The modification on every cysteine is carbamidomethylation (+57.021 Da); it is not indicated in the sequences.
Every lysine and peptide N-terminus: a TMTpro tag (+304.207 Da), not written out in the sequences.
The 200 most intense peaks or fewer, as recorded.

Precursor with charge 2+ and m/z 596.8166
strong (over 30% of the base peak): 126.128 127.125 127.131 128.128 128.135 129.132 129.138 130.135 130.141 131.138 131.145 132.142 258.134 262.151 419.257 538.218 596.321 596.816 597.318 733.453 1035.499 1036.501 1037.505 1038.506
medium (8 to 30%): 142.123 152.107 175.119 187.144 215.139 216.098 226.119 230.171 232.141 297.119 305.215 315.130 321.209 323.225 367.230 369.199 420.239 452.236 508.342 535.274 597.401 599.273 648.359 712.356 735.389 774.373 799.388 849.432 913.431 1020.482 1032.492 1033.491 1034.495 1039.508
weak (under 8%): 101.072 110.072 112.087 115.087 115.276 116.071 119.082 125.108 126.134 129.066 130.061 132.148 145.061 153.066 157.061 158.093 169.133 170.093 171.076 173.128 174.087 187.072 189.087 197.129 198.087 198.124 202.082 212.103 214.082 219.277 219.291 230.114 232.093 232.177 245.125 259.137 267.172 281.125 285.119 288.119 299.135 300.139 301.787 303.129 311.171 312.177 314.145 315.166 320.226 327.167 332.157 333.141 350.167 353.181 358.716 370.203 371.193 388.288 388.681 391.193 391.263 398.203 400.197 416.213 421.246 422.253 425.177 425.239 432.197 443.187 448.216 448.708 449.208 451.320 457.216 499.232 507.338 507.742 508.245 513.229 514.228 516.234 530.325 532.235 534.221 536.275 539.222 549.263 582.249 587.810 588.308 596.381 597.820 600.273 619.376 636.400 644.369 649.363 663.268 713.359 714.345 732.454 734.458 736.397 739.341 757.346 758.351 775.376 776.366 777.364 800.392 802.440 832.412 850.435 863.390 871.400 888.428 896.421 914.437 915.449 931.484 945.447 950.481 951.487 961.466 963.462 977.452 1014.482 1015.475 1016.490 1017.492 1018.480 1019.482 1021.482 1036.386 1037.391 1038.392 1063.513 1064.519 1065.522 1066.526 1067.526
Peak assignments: 175.119 = y1 +R, 262.151 = y2 +S, 391.193 = y3 +E, 448.216 = y4 +G, 549.263 = y5 +T, 774.373 = y7 +PQ, 419.257 = b1 +N, 644.369 = b3 +PQ, 802.440 = b5 +TG, 931.484 = b6 +E, 158.093 = y1-NH3, 245.125 = y2-NH3, 216.098 = y4-NH3^2+, 532.235 = y5-NH3, 757.346 = y7-NH3, 391.263 = a1, 587.810 = parent-H2O^2+, 588.308 = parent-NH3^2+, 596.816 = parent^2+, 101.072 = imm(Q), 112.087 = imm(R-NH3), 305.215 = tag ion, 126.128 = reporter, 126.134 = reporter, 127.125 = reporter, 127.131 = reporter, 128.128 = reporter, 128.135 = reporter, 129.132 = reporter, 129.138 = reporter, 130.135 = reporter, 130.141 = reporter, 131.138 = reporter, 131.145 = reporter, 132.142 = reporter, 132.148 = reporter, 597.318 = parent^2+ isotope, 597.820 = parent^2+ 2nd isotope, 758.351 = y7-NH3 isotope, 775.376 = y7 isotope
Hits:
* NPQTGESR 0.98
Molecular formula: C42[13C]7H82N14[15N]2O18
Theoretical neutral mass: 1191.6169 Da
Error: +1.5 ppm
Bonds covered: 6 of 7
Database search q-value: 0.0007
Observed mass: 1191.619 Da

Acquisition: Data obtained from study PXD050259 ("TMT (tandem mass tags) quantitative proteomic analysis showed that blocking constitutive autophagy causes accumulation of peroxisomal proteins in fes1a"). In terms of species, the sample is from Arabidopsis thaliana. Sample details: material: seedlings; medium: MS solid medium. The digestion used trypsin. For these measurements the instrument was Q Exactive HF and fragmentation was done by HCD.